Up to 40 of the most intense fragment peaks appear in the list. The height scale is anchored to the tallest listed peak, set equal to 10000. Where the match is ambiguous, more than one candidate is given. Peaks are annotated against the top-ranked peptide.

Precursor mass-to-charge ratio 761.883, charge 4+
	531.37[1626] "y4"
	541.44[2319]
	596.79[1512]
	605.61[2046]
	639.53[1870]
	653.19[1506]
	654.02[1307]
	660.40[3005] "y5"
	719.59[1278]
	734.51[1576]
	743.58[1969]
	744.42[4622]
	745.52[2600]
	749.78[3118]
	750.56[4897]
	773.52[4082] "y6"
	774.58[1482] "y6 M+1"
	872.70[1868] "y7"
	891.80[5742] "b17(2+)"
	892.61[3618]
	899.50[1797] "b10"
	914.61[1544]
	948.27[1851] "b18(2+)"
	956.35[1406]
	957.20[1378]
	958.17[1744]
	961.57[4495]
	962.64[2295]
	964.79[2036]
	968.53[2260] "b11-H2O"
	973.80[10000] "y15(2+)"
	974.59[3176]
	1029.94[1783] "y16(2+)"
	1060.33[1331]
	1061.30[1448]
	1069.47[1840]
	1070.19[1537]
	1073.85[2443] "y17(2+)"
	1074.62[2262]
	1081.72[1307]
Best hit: TDVGGVEGALSIYYENLLDYVIENIER [strong]
Modifications: none
Theoretical neutral mass: 3043.5026 Da
Matched intensity: 38%
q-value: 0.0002
Organism: Haloferax volcanii
Observed mass: 3043.503 Da
Order taken from the database: T1-L10, Y13-L17, D19-Y20, N24-R27

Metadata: This one is from Haloferax volcanii. Sample details: strain: H66; genotype: wild type; material: cells; extract: cytosolic fraction; medium: Hv-Ca medium with uracil; time: exponential phase (OD650 0.6-0.74). The peptides come from proteins digested with trypsin. Fragmentation was carried out by CID, with LTQ Orbitrap Velos as the instrument. Fragment masses are of low resolution, good to about 0.5 m/z.